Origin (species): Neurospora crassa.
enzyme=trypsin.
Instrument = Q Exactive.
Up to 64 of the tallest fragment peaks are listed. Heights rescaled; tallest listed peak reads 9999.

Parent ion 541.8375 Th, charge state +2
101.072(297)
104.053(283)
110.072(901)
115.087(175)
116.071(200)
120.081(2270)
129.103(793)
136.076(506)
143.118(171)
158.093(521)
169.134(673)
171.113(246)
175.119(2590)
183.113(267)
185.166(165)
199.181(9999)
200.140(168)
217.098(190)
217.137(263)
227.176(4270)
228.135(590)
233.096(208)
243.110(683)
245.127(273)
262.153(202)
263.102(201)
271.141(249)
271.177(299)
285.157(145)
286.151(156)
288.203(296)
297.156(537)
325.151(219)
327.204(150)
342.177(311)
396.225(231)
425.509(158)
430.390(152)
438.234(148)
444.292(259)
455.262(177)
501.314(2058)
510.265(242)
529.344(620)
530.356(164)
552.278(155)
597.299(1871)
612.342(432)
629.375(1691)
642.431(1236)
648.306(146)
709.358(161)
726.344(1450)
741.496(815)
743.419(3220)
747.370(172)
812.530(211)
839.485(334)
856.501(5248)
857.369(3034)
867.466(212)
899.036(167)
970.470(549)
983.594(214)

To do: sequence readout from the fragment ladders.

A precursor at m/z 541.8375 with charge 2+ means a neutral mass of 1081.660 Da.

y ions, from the C-terminus, starting at water plus a proton (19.018):
y1 175.119: +156.101 = R
y2 288.203: +113.084 = L/I
y 444.292: +156.089 = a gap, perhaps R, or G + V
y 501.314: +57.022 = G
y 629.375: +128.061 = Q
y 743.419: +114.044 = N
y 856.501: +113.082 = L/I
Remaining mass between the last y ion and MH+: 226.17 = a gap consistent with L/I + L/I

These singly charged ions give only part of the sequence: <gap 226.17>LNQG<gap 156.089>LR. L = Leu or Ile.

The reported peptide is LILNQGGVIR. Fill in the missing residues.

226.17 Da is LI, whose residues add up to 226.168.
156.089 Da is GV, whose residues add up to 156.090.
Its calculated mass is 1081.661 Da, and the precursor gives 1081.660.

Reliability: 99%
Explained peaks:
| m/z | ion |
|---|---|
| 101.072 | imm(Q) |
| 158.093 | y1-NH3 |
| 175.119 | y1 |
| 199.181 | a2 |
| 200.140 | int. LN-CO |
| 227.176 | b2 |
| 228.135 | int. LN |
| 243.110 | int. NQ |
| 271.177 | y2-NH3 |
| 288.203 | y2 |
| 327.204 | int. GGVI |
| 342.177 | int. QGGV |
| 444.292 | y4 |
| 501.314 | y5 |
| 612.342 | y6-NH3 |
| 629.375 | y6 |
| 743.419 | y7 |
| 856.501 | y8 |